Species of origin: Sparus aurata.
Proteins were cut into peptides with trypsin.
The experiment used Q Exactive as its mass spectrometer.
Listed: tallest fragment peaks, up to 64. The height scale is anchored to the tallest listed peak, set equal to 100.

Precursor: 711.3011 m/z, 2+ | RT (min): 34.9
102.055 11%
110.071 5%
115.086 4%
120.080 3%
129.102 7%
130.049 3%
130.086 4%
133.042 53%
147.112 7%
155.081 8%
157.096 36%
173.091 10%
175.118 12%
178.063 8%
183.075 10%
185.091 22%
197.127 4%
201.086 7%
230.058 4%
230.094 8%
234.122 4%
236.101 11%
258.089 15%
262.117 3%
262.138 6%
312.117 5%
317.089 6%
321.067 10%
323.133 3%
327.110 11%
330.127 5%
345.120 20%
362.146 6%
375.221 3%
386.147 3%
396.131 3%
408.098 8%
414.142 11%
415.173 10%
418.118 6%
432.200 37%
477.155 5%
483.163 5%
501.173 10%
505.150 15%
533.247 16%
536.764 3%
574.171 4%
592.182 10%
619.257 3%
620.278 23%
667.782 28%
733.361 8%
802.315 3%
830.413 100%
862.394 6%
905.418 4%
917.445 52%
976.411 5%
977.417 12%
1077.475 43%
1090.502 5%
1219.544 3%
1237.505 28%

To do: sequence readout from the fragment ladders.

Precursor m/z 711.3011, charge 2+, neutral mass 1420.588 Da.

y ions: C-terminus first, starting mass water plus a proton (19.018):
y1 175.118: +156.100 = R
y3 432.200: +257.082 = a gap, perhaps C(+57.02) + P, or E + Q
y4 533.247: +101.047 = T
y5 620.278: +87.031 = S
y6 733.361: +113.083 = L/I
y7 830.413: +97.052 = P
y8 917.445: +87.032 = S
y9 1077.475: +160.030 = C(+57.02)
y10 1237.505: +160.030 = C(+57.02)
From the final y ion to the whole peptide (MH+): 184.09 = a gap, perhaps P + S

The b-ion series, read from the N-terminus, with a start of 1.007 (one proton):
b2 185.091: +184.084 = a gap, perhaps P + S
b3 345.120: +160.029 = C(+57.02)
b4 505.150: +160.030 = C(+57.02)
b5 592.182: +87.032 = S
b7 802.315: +210.133 = a gap, perhaps L/I + P

What the steps support is [184.084]C[+57.0215]C[+57.0215]SPLST[257.082]R; they leave the rest open. L is written for L/I.

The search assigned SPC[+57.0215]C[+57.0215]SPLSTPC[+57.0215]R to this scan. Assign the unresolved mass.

The gap of 184.084 is SP, calculated 184.085.
The gap of 257.082 is PC[+57.0215], calculated 257.083.
The whole peptide comes to 1420.590 Da, against 1420.588 measured.

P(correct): 0.99
What each peak is: imm C(cam) (133.042) | a2 (157.096) | y1 (175.118) | b2 (185.091) | internal PC[+57.0215]-CO (230.094) | internal PC[+57.0215] (258.089) | internal C[+57.0215]C[+57.0215] (321.067) | b3-H2O (327.110) | b3 (345.120) | internal C[+57.0215]C[+57.0215]S (408.098) | y3-NH3 (415.173) | internal PC[+57.0215]C[+57.0215] (418.118) | y3 (432.200) | a4 (477.155) | b4 (505.150) | y4 (533.247) | b5-H2O (574.171) | b5 (592.182) | y10++ (619.257) | y5 (620.278) | y11++ (667.782) | y6 (733.361) | b7 (802.315) | y7 (830.413) | y8 (917.445) | y9 (1077.475) | y10 (1237.505)